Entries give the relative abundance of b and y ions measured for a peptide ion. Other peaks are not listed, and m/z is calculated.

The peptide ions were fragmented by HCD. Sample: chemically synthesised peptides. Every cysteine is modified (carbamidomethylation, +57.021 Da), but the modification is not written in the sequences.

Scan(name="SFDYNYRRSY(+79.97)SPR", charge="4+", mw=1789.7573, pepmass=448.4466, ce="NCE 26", mz=np.array([235.108,481.217,519.560,568.582,639.791]), height=np.array([2,16,100,28,2]), annotation=["b2","y10^3","y11^3","y12^3","y9^2"])

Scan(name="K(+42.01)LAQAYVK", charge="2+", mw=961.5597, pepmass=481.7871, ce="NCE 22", mz=np.array([147.113,246.181,284.197,355.234,409.245,480.282,483.293,554.330,608.340,679.377,717.393,792.461,816.461]), height=np.array([12,6,32,9,4,7,3,3,11,100,5,16,6]), annotation=["y1","y2","b2","b3","y3","y4","b4","b5","y5","y6","b6","y7","b7"])

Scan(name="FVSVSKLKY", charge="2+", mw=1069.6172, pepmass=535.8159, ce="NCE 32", mz=np.array([182.081,247.144,310.176,334.176,369.231,412.747,423.260,462.282,551.355,638.387,737.456,761.456,824.488,923.556]), height=np.array([14,39,15,10,1,14,8,5,9,28,11,4,100,9]), annotation=["y1","b2","y2","b3","y6^2","y7^2","y3","y8^2","y4","y5","y6","b7","y7","y8"])

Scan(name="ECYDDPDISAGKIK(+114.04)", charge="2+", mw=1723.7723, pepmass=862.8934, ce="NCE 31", mz=np.array([261.156,290.081,374.240,453.144,502.335,521.798,559.356,630.393,683.198,717.425,830.509,945.536,1008.362,1042.589,1157.616,1272.643,1435.706]), height=np.array([31,43,20,4,11,9,32,25,10,69,23,13,5,100,14,17,11]), annotation=["y1","b2","y2","b3","y3","y9^2","y4","y5","b5","y6","y7","y8","b8","y9","y10","y11","y12"])

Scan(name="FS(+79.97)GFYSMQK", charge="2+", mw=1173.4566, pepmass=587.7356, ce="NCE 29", mz=np.array([147.113,275.171,315.074,372.096,406.212,493.244,656.307,803.376,860.397,1027.396]), height=np.array([34,31,21,7,32,76,100,41,69,15]), annotation=["y1","y2","b2","b3","y3","y4","y5","y6","y7","y8"])

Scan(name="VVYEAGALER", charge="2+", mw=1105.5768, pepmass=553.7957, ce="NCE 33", mz=np.array([175.119,199.144,304.162,362.207,417.246,454.727,488.283,491.250,545.304,616.341,745.384,908.447,1007.516]), height=np.array([17,26,3,3,3,1,4,1,29,57,40,100,6]), annotation=["y1","b2","y2","b3","y3","y8^2","y4","b4","y5","y6","y7","y8","y9"])

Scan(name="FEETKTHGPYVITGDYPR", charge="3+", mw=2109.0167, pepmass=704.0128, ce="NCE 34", mz=np.array([175.119,272.172,277.118,435.235,595.777,607.283,645.312,687.844,701.854,708.331,738.367,780.888,802.415,821.415,873.410,917.460,920.484,930.432,981.981,1083.547,1180.600,1237.621,1374.680]), height=np.array([34,11,45,64,13,41,10,14,6,100,7,5,11,74,8,18,25,12,10,7,13,29,8]), annotation=["y1","y2","b2","y3","b10^2","y5","b11^2","y12^2","b12^2","y6","y13^2","b14^2","y14^2","y7","b7","y16^2","y8","b8","y17^2","y9","y10","y11","y12"])

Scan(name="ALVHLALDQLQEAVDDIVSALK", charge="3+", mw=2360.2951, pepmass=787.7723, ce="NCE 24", mz=np.array([147.113,185.128,260.197,331.234,417.248,418.266,421.256,480.274,481.277,515.793,517.334,534.340,537.819,601.848,605.377,630.419,644.343,666.370,700.885,701.888,718.461,745.445,751.422,808.936,833.488,860.472,866.449,914.489,922.991,959.541,961.547,1030.578,1074.631,1159.620,1202.689,1287.679,1331.732,1402.769]), height=np.array([11,2,13,9,4,32,6,3,34,2,20,10,26,36,13,7,13,89,7,55,24,26,16,2,20,100,9,2,8,82,83,81,54,77,15,23,3,6]), annotation=["y1","b2","y2","y3","b8^2","y4","b4","y9^2","b9^2","y10^2","y5","b5","b10^2","b11^2","b6","y6","y12^2","b12^2","y13^2","b13^2","b7","y7","b14^2","b15^2","b8","y8","b16^2","y17^2","b17^2","y9","b9","y10","b10","y11","b11","y12","b12","b13"])

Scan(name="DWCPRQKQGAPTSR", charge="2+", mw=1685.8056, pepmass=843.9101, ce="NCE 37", mz=np.array([175.119,262.151,302.114,460.251,462.144,588.310,613.342,693.357,715.298,716.369,786.397,971.452,972.522,1227.569]), height=np.array([30,5,14,13,4,13,13,4,5,11,100,4,12,6]), annotation=["y1","y2","b2","y4","b3","y6","y11^2","y12^2","b5","y7","y13^2","b7","y9","b10"])